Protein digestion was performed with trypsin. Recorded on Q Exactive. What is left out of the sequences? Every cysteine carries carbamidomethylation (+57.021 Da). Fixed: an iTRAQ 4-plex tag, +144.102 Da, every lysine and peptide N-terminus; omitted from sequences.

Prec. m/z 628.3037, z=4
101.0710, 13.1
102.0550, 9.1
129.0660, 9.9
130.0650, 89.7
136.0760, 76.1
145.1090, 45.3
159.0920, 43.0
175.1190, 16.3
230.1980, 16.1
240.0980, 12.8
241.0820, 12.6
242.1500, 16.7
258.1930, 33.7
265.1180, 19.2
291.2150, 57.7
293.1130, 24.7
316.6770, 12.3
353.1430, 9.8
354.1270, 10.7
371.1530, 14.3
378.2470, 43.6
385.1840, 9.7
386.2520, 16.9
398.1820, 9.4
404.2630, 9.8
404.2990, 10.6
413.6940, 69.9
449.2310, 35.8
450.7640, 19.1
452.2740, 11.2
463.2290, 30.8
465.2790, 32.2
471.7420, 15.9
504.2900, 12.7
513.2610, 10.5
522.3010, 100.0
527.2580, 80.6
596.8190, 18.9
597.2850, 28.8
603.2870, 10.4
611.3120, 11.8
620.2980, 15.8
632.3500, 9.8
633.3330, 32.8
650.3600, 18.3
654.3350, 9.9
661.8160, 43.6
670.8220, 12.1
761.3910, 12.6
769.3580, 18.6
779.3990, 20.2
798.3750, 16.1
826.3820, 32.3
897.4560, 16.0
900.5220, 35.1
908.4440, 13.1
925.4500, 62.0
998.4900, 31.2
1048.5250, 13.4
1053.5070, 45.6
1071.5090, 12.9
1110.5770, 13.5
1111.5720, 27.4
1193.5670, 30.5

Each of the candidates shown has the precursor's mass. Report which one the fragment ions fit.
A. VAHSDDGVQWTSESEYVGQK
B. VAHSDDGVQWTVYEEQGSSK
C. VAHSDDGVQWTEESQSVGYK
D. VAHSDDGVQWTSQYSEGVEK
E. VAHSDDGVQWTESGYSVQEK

Final answer: B, VAHSDDGVQWTVYEEQGSSK.

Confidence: 99%
Marked peaks:
101.0710 → imm. Q
102.0550 → imm. E
136.0760 → imm. Y
145.1090 → cleaved tag
159.0920 → imm. W
265.1180 → int(YE-CO)
291.2150 → y1
293.1130 → int(YE)
316.6770 → y5-H2O++
378.2470 → y2
385.1840 → b6++
413.6940 → b7++
452.2740 → b3
463.2290 → b8++
465.2790 → y3
504.2900 → y4-H2O
522.3010 → y4
527.2580 → b9++
620.2980 → b10++
632.3500 → y5-H2O
633.3330 → y5-NH3
650.3600 → y5
654.3350 → b5
661.8160 → b11-H2O++
670.8220 → b11++
761.3910 → y6-H2O
769.3580 → b6
779.3990 → y6
826.3820 → b7
897.4560 → a8
908.4440 → y7
925.4500 → b8
1053.5070 → b9
1071.5090 → y8